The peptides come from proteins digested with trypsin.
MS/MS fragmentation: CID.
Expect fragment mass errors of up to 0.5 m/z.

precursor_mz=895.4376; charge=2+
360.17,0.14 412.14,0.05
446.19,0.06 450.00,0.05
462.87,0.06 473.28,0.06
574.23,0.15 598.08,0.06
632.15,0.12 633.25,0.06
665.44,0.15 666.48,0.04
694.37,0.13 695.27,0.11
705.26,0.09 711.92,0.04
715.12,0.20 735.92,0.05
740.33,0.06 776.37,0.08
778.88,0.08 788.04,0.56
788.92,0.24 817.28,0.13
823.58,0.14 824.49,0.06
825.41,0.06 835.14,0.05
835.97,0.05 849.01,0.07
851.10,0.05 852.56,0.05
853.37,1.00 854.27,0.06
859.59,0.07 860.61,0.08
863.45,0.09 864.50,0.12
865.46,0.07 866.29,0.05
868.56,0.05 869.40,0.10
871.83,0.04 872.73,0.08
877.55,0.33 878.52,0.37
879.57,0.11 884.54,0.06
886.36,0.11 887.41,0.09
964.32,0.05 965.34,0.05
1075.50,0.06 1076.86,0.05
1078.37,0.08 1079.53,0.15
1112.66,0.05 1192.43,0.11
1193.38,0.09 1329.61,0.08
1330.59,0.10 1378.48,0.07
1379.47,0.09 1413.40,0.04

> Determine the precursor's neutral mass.
Computed: 1788.861 Da. Method: (m/z − 1.00728) × 2.

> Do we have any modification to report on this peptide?
None to report.

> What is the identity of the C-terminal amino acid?
R, that is, arginine.

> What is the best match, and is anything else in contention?
SGAPVWNNTSAMTIGQR, probability 0.99

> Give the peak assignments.
788.04 = y14++; 574.23 = y5; 360.17 = y3; 823.58 = y15++; 694.37 = b7-H2O; 886.36 = prec-H2O++; 1192.43 = y11; 705.26 = y6; 1193.38 = y11 13C; 863.45 = y8; 778.88 = y14-H2O++; 1078.37 = y10; 776.37 = y7; 1378.48 = y12; 473.28 = y4; 598.08 = b6; 412.14 = b5; 964.32 = y9

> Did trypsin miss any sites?
No, none.

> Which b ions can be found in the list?
b5 and b6.